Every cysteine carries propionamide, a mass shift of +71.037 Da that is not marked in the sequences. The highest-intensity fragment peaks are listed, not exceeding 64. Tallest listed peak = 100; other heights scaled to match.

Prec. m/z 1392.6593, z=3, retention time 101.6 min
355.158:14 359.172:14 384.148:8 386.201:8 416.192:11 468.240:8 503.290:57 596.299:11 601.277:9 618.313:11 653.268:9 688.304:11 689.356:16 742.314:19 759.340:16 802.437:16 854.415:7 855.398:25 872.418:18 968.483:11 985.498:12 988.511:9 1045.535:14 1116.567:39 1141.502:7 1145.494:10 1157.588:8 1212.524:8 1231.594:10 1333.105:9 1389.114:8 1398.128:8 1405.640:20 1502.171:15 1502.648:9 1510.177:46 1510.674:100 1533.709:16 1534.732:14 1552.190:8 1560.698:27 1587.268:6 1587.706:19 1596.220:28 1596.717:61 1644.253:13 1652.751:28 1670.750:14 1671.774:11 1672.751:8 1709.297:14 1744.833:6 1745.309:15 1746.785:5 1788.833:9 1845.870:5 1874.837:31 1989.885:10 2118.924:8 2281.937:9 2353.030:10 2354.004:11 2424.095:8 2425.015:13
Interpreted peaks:
355.158: internal-PEQ
359.172: b3
386.201: internal-NSAI
416.192: internal-CLQ
468.240: internal-PEQL
503.290: y4
596.299: internal-PEQLQ
601.277: b5
618.313: y5
688.304: b6
689.356: y6
742.314: b7-NH3
759.340: b7
802.437: y7
854.415: b8-H2O
855.398: b8-NH3
872.418: b8
968.483: b9-NH3
985.498: b9
988.511: y8
1045.535: y9
1116.567: y10
1141.502: y19^2
1157.588: b11
1212.524: y21^2
1231.594: y11
1333.105: y23^2
1405.640: y12
1510.177: y26^2
1510.674: y26^2 M+1
1533.709: y13
1552.190: y27-NH3^2
1560.698: y27^2
1587.706: y28-NH3^2
1596.220: y28^2
1596.717: y28^2 M+1
1644.253: y29-NH3^2
1652.751: y29^2
1670.750: y14
1709.297: y30^2
1744.833: y31^2
1874.837: y16
1989.885: y17
2118.924: y18
2281.937: y19
2353.030: y20
2424.095: y21
Leading candidate: ACLQNSAIIATPEQLQAAYEDGFHQCDAGWLADQTVR (99%)
Elemental formula: C180H275N51O60S2
Monoisotopic mass: 4174.9477 Da
Mass error: +2.0 ppm
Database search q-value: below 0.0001
Protein: Aggrecan core protein (ACAN, P16112)
Protein's organism: Homo sapiens
Observed mass: 4174.956 Da
Stretches of unproven order: A1-L3, Q4-N5, P12-Q14, L15-Q16, G22-F23, Q34-R37

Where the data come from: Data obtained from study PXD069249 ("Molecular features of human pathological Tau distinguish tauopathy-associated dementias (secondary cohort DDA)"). Organism: Homo sapiens. Experimental condition: material: brain tissue, Brodmann area 39; extract: sarkosyl-insoluble fraction; clinical group: Pick's disease. Proteins were digested with trypsin. Fragmentation by HCD; spectra measured on Q Exactive HF.